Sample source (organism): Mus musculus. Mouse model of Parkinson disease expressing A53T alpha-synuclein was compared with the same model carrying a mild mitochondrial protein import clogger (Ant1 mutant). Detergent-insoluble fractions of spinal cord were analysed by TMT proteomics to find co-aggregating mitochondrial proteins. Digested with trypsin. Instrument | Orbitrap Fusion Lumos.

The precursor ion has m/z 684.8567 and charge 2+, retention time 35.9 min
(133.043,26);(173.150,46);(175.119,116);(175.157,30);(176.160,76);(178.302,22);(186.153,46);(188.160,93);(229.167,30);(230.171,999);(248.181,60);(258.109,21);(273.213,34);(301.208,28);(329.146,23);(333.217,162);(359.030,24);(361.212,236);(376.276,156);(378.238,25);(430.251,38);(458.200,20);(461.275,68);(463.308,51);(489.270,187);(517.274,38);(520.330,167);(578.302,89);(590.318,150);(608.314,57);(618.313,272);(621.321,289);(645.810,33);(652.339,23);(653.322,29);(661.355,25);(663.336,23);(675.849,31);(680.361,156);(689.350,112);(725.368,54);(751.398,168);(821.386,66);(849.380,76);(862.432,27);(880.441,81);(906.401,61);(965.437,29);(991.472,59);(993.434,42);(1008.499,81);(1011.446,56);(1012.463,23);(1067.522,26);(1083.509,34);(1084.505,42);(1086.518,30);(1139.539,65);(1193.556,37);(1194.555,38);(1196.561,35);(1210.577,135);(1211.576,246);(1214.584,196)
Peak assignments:
y(1)	376.276
y(2)	463.308
y(3)	520.330
y(4)	680.361
y(5)	751.398
y(6)	880.441
y(7)	1008.499
b(1)	361.212
b(2)	489.270
b(3)	618.313
b(4)	689.350
b(5)	849.380
b(6)	906.401
b(7)	993.434
y(4)-NH3	663.336
y(6)-H2O	862.432
y(7)-NH3	991.472
a(1)	333.217
a(2)	461.275
a(3)	590.318
a(4)	661.355
a(5)	821.386
a(7)	965.437
prec-H2O++	675.849
int(QE)	258.109
int(QEA)	329.146
C(cam) immonium	133.043
intact tag	230.171
Candidate: [TMT6plex]-MQEAC[Carbamidomethyl]GSK[TMT6plex] [0.99]
Monoisotopic mass: 1367.6943 Da
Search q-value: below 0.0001
Organism: Mus musculus
Order taken from the database: none